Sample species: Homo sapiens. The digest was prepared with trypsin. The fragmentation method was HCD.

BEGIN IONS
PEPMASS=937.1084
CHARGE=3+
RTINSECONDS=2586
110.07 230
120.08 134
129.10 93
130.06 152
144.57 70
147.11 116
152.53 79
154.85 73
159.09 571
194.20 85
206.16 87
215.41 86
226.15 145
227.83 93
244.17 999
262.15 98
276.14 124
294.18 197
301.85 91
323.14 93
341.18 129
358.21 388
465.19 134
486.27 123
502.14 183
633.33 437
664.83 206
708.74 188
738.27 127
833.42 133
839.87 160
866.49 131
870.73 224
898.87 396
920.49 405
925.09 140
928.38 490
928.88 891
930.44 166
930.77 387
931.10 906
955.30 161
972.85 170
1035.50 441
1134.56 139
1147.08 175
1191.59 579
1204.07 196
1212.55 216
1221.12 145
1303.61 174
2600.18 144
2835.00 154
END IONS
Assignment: (carb)-FQEEVLAKC(cam)SMDHGVDSSIFQNPK
ID confidence: 0.85
Close rivals: FQEEVLAK(carb)C(cam)SMDHGVDSSIFQNPK (0.05)
PTMs: carbamylation on the N-terminus and carbamidomethylation on C9; Error: +6.6 ppm; Matched intensity: 44%; From protein: Activating signal cointegrator 1 complex subunit 1 (ASCC1, Q8N9N2); Residues the ladder does not order: F1-D12, S17-I19
Peak identities (best match):
| m/z | ion |
|---|---|
| 147.11 | y(1) |
| 244.17 | y(2) |
| 358.21 | y(3) |
| 486.27 | y(4) |
| 633.33 | y(5) |
| 920.49 | y(8) |
| 1035.50 | y(9) |
| 1134.56 | y(10) |
| 1191.59 | y(11) |
| 664.83 | y(12)++ |
| 129.10 | y(1)-H2O |
| 226.15 | y(2)-H2O |
| 341.18 | y(3)-NH3 |
| 931.10 | precursor-H2O+++ |
| 276.14 | int FQ |
| 110.07 | imm(H) |
| 120.08 | imm(F) |